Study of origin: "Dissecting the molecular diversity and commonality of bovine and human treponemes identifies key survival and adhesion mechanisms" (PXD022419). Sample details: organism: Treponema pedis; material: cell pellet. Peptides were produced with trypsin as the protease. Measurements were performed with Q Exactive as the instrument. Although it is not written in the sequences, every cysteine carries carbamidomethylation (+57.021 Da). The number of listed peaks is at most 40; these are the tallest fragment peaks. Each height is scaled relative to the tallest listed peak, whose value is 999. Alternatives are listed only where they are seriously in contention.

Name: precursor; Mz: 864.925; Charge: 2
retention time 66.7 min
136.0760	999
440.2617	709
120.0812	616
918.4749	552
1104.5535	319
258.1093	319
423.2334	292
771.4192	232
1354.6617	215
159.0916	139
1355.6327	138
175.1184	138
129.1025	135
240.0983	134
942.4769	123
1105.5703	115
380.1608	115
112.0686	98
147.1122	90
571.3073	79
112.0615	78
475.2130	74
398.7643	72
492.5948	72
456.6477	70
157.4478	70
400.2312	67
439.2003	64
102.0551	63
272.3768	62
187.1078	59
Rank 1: TSSVSYWFSLMPPAR [99%]
PTMs: none | Monoisotopic mass: 1727.8341 Da | Bond coverage: 7 of 14 | From protein: Flagellar protein FlbB (TPE_2038, S5ZPG0) | Observed mass: 1727.835 Da | Order taken from the database: T1-V4, S5-Y6, S9-L10, P12-A14
Peak annotations: 120.08 (Imm-F) | 136.08 (Imm-Y) | 159.09 (Imm-W) | 175.12 (y1) | 187.11 (internal SV) | 258.11 (b3-H2O) | 423.23 (y4-NH3) | 440.26 (y4) | 571.31 (y5) | 771.42 (y7) | 918.47 (y8) | 1104.55 (y9) | 1354.66 (y11)